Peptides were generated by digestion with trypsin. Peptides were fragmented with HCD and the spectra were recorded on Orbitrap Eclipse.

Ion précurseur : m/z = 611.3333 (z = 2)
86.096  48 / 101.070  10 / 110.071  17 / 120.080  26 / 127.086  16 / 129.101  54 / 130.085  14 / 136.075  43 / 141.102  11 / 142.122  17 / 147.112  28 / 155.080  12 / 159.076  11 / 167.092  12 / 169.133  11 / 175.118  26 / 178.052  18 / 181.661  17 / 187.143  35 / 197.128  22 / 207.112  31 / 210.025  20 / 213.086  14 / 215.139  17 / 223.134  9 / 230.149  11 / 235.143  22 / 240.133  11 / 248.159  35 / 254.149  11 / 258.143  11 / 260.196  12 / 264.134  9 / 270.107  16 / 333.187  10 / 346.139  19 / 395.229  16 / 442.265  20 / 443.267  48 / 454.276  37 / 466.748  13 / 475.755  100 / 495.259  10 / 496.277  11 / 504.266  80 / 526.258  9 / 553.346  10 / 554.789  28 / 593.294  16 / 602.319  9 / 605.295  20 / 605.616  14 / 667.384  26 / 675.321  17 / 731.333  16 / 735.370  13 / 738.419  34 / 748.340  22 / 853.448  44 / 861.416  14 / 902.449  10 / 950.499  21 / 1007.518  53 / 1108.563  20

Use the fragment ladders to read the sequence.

Neutral mass 1220.652 Da (precursor m/z 611.3333, 2+).

Beginning at water plus a proton (19.018), read the y ions from the C-terminus:
y1 147.112: +128.094 = K
y2 260.196: +113.084 = L/I
y3 454.276: +194.080 = H(+57.02)
y4 553.346: +99.070 = V
y5 667.384: +114.038 = N
y6 738.419: +71.035 = A
y7 853.448: +115.029 = D
y8 950.499: +97.051 = P
y9 1007.518: +57.019 = G
y10 1108.563: +101.045 = T
MH+ exceeds the last y ion by 113.10, corresponding to L/I

The spectrum is assigned to ITGPDANVH(cam)LK, calculated mass 1220.651 Da. Note that the steps do not separate L from I.

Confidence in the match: 90%
Labelled peaks:
- 86.096: imm. L/I
- 110.071: imm. H
- 127.086: internal GP-CO
- 129.101: y1-H2O
- 130.085: y1-NH3
- 147.112: y1
- 155.080: internal GP
- 159.076: internal TG
- 187.143: a2
- 197.128: b2-H2O
- 213.086: internal PD
- 215.139: b2
- 254.149: b3-H2O
- 260.196: y2
- 270.107: internal GPD
- 454.276: y3
- 466.748: y8-H2O++
- 475.755: y8++
- 495.259: y9-H2O++
- 504.266: y9++
- 553.346: y4
- 554.789: y10++
- 602.319: p-H2O++
- 667.384: y5
- 738.419: y6
- 853.448: y7
- 950.499: y8
- 1007.518: y9
- 1108.563: y10